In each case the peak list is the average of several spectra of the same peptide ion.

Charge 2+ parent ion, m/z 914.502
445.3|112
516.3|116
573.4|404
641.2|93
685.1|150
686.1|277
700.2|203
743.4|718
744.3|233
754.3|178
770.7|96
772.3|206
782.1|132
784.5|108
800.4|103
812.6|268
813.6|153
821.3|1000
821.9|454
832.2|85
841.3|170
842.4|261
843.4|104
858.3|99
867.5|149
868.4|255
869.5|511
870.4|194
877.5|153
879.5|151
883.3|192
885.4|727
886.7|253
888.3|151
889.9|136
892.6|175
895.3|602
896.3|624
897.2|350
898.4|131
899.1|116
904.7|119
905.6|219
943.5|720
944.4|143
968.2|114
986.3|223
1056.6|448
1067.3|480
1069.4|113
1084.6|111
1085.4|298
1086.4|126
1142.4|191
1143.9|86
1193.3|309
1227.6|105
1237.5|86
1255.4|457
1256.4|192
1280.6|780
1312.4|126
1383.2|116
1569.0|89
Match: ADTFISHLTVGIGAGQLK
Reliability: very strong
Modifications: none; Chemical formula: C82H134N22O25; Theoretical neutral mass: 1826.9890 Da; Backbone bonds with an ion: 11 of 17; Organism: Schizosaccharomyces pombe; Residues whose order the peaks leave open: A1-D2, T3-I5, G15-K18
Peak labels:
m/z 445.3: y4
m/z 516.3: y5
m/z 573.4: y6
m/z 686.1: y7
m/z 743.4: y8
m/z 754.3: b7-H2O
m/z 772.3: b7
m/z 821.3: y16^2
m/z 842.4: y9
m/z 843.4: y9 M+1
m/z 867.5: b8-H2O
m/z 885.4: b8
m/z 905.6: p-H2O^2
m/z 943.5: y10
m/z 944.4: y10 M+1
m/z 986.3: b9
m/z 1056.6: y11
m/z 1085.4: b10
m/z 1086.4: b10 M+1
m/z 1142.4: b11
m/z 1193.3: y12
m/z 1237.5: b12-H2O
m/z 1255.4: b12
m/z 1256.4: b12 M+1
m/z 1280.6: y13
m/z 1312.4: b13

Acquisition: Sample origin: Schizosaccharomyces pombe. Fragment ions were generated by CID. Fragment tolerance: 0.5 m/z.